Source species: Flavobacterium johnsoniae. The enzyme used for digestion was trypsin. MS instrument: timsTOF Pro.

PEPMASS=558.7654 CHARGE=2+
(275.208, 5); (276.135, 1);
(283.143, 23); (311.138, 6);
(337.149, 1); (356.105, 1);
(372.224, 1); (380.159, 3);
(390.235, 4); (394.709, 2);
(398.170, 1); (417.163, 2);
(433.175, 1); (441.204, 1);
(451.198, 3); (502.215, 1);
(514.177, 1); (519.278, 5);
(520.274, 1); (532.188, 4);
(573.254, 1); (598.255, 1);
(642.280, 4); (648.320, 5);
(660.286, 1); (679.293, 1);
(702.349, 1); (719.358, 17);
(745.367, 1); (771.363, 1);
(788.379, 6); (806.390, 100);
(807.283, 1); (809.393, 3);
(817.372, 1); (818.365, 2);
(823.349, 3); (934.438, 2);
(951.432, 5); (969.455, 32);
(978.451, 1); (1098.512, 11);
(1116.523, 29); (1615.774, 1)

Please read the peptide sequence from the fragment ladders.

Precursor: m/z 558.7654; charge: 2+; neutral mass: 1115.516 Da.

y series read C-terminus first; origin at water plus a proton (19.018):
y2 275.208: +256.190 = a mass that would fit K + K
y3 390.235: +115.027 = D
y4 519.278: +129.043 = E
y5 648.320: +129.042 = E
y6 719.358: +71.038 = A
y7 806.390: +87.032 = S
y8 969.455: +163.065 = Y
Gap between the last y ion and the whole peptide (MH+): 147.07 = F

The b ladder begins at 1.007 (a proton) and is read from the N-terminus:
b2 311.138: +310.131 = possibly F + Y (order not shown)
b3 398.170: +87.032 = S
b5 598.255: +200.085 = possibly A + E (order not shown)

The steps fix FYSAEED(256.190 Da), where a mass stands for residues that they leave open.

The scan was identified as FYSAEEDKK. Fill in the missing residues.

256.190: KK, 256.190 by calculation
Whole peptide: calculated 1115.514 Da, measured 1115.516.

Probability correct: 99%
Annotation: y2 at 275.208, a2 at 283.143, b2 at 311.138, y3-H2O at 372.224, b3-H2O at 380.159, y3 at 390.235, b3 at 398.170, internal SAEE at 417.163, b4-H2O at 451.198, internal EEDK at 502.215, y4 at 519.278, b5 at 598.255, y5 at 648.320, y6 at 719.358, y7-H2O at 788.379, y7 at 806.390, y8 at 969.455, precursor at 1116.523